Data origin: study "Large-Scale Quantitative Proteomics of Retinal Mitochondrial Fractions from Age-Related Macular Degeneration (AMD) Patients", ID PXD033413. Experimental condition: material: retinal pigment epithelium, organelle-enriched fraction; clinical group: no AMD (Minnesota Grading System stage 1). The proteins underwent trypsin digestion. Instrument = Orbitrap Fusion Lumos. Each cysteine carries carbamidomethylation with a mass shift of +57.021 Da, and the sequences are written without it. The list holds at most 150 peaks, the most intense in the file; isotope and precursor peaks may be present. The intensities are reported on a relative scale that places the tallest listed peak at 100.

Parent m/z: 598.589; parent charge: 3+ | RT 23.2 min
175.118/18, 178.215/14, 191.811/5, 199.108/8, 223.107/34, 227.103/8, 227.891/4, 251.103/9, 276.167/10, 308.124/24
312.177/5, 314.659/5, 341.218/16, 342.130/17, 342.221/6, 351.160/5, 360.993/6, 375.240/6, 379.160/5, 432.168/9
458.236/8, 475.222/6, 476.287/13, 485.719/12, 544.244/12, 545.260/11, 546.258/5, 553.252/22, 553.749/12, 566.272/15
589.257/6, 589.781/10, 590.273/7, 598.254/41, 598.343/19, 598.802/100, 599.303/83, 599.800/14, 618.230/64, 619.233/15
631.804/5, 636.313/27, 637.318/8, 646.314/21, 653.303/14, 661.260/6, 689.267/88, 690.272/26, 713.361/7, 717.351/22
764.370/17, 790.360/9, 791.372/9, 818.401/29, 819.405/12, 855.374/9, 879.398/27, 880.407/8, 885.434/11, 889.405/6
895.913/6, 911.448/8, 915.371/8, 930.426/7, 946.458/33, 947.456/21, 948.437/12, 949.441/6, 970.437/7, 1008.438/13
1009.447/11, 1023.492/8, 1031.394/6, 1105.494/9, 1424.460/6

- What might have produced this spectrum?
  RCDADAPEDQCTVTR 99%

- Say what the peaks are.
  175.118 y1, 199.108 int. PE-CO, 227.103 int. PE, 276.167 y2, 342.130 int. PED, 375.240 y3, 432.168 b3, 476.287 y4, 544.244 y9-H2O²⁺, 553.252 y9²⁺, 553.749 y9²⁺ isotope, 618.230 b5, 619.233 b5 isotope, 636.313 y5, 637.318 y5 isotope, 689.267 b6, 690.272 b6 isotope, 764.370 y6, 879.398 y7, 880.407 y7 isotope, 915.371 b8, 1008.438 y8, 1009.447 y8 isotope, 1105.494 y9

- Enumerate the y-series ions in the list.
  y1, y2, y3, y4, y5, y6, y7, y8 and y9.

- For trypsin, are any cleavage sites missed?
  1 (after R1).

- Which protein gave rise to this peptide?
  Lysosomal cobalamin transport escort protein LMBD1 (LMBRD1, Q9NUN5), residues 465 to 479.